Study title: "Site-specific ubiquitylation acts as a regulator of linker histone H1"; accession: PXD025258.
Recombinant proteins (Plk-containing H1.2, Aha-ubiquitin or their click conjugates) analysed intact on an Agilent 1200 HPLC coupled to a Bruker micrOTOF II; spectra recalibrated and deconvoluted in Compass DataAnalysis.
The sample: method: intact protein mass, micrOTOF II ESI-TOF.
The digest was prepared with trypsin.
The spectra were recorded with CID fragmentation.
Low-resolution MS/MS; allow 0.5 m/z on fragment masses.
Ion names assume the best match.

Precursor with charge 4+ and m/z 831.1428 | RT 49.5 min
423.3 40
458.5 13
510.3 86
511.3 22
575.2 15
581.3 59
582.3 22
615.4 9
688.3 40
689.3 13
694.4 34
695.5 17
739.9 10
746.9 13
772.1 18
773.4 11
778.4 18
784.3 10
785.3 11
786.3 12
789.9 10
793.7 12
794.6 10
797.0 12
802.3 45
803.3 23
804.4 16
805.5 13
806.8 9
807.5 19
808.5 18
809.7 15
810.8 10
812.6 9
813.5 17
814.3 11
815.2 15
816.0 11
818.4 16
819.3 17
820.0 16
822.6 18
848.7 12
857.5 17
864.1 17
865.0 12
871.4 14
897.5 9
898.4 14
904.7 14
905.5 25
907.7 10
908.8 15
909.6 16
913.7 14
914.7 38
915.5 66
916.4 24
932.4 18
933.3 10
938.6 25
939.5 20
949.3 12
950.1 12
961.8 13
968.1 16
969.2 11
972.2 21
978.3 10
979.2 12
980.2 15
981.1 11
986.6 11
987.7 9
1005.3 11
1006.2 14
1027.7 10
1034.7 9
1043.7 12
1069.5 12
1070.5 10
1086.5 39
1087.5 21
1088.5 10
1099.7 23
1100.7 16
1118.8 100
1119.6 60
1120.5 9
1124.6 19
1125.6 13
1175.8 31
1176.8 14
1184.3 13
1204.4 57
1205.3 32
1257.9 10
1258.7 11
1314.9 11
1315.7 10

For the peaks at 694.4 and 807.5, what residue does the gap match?
The gap equals 113.1 and corresponds to leucine or isoleucine (L/I), which has a residue mass of 113.1.

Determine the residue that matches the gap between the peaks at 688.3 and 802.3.
The gap comes to 114.0. The residue that fits is asparagine (N), residue mass 114.0.

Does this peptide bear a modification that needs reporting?
Yes, it has carbamidomethylation on C1.

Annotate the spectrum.
y20++ 1118.8, y4+ 510.3, b8+ 915.5, y5+ 581.3, y22++ 1204.4, b7+ 802.3, b6+ 688.3, y3+ 423.3, b10+ 1086.5, y6+ 694.4, y21++ 1175.8, y8+ 938.6, b8+ M+1 916.4, b7+ M+1 803.3, b20++ 1099.7, y4+ M+1 511.3, y5+ M+1 582.3, b10+ M+1 1087.5, y7+ 807.5, y10+ 1124.6, y6+ M+1 695.5, b16++ 857.5, b5+ 575.2, b8-NH3+ 898.4, y10+ M+1 1125.6, b6+ M+1 689.3, b10-NH3+ 1069.5, b7-NH3+ 785.3, b10-NH3+ M+1 1070.5

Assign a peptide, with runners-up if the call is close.
C(cam)DGEIINIGNPENEASIEELGEMLLASFEK [very strong]